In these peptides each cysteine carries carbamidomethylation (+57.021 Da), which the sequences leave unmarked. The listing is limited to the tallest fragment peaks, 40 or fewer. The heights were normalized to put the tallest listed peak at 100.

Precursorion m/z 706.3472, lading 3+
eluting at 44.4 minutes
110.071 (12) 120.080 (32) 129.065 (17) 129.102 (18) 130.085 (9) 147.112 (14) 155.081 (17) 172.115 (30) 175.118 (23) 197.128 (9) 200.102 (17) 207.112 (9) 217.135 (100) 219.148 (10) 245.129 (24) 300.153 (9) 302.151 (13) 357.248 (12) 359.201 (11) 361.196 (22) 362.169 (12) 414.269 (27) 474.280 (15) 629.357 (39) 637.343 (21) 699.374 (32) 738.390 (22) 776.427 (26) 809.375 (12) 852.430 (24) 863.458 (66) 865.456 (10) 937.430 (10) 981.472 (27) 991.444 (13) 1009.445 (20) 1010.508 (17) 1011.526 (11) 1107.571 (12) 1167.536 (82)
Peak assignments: 175.118 [y1], 361.196 [y2], 474.280 [y3], 637.343 [y4], 738.390 [y5], 852.430 [y6], 981.472 [y7], 1167.536 [y9], 300.153 [int LGE], 302.151 [int MLG]
Call: KVLYSN[+0.9840]MLGEENTYLWR (prob. 0.95); else KVLYSNMLGEENTYLWR picked at isotope +1 (prob. 0.05)
Modifications: deamidation on N6; Formula: C96H145N23O29S; Theoretical neutral mass: 2116.0299 Da; Precursor error: -4.8 ppm; Bonds covered: 8 of 16; Species: Homo sapiens; Measured neutral mass: 2116.020 Da; Order not fixed by the main ion series: K1-L8, G9-E10
Likely also present: GAALDVHESEPFSFSQGPLK (3+), giving 129.065 [b2], 147.112 [y1], 200.102 [b3], 357.248 [y3], 414.269 [y4], 629.357 [y6], 776.427 [y7], 863.458 [y8], 1107.571 [y10]

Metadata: Sample origin: Homo sapiens. The method of fragmentation was HCD.